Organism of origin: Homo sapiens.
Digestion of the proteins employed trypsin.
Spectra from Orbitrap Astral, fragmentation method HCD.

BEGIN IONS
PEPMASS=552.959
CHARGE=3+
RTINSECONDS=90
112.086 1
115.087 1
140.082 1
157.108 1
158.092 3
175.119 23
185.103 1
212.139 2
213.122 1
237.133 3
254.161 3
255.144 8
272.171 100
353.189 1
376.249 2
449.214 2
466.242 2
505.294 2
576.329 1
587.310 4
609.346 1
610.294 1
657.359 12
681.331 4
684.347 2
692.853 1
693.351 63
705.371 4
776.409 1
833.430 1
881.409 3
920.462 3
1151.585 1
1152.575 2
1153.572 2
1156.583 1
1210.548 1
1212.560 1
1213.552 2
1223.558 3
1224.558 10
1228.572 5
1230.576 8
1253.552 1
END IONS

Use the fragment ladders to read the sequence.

In neutral form, the 3+ precursor at m/z 552.959 has a mass of 1655.855 Da.

Beginning at water plus a proton (19.018), read the y ions from the C-terminus:
y1 175.119: +156.101 = R
y2 272.171: +97.052 = P
y? 1152.575: +880.404 = an unresolved gap
Between the last y ion and the whole peptide (MH+): 504.29 = a gap that may be A + E, after taking off the terminal +304.21 (this step gives no order)

From the N-terminus, the b series, with one proton (1.007) as its origin:
b1 376.249: +375.242 = A with the terminal +304.21
b2 505.294: +129.045 = E
b3 576.329: +71.035 = A
b4 705.371: +129.042 = E
b5 776.409: +71.038 = A
b6 833.430: +57.021 = G
b7 920.462: +87.032 = S

Between the cleavages of b 920.462 and y 272.171, by the precursor mass: 465.24 = an unresolved gap

Putting the steps together: [+304.2071]-AEAEAGS<465.24>PR. This is not a full sequence.

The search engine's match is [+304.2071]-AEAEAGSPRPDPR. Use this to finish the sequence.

The gap of 465.24 is PRPD, calculated 465.234.
Its calculated mass is 1655.855 Da, and the precursor gives 1655.855.

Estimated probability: 99%
Fragment ions: 175.119 = y1 +R; 272.171 = y2 +P; 1152.575 = y11; 376.249 = b1 +[+304.2071]-A; 505.294 = b2 +E; 576.329 = b3 +A; 705.371 = b4 +E; 776.409 = b5 +A; 833.430 = b6 +G; 920.462 = b7 +S; 587.310 = b9^2 +PR; 693.351 = b11^2 +PD; 157.108 = y1-H2O; 158.092 = y1-NH3; 254.161 = y2-H2O; 255.144 = y2-NH3; 466.242 = y4-H2O; 1156.583 = b9-NH3; 684.347 = b11-H2O^2; 112.086 = imm R-NH3; 1153.572 = y11 isotope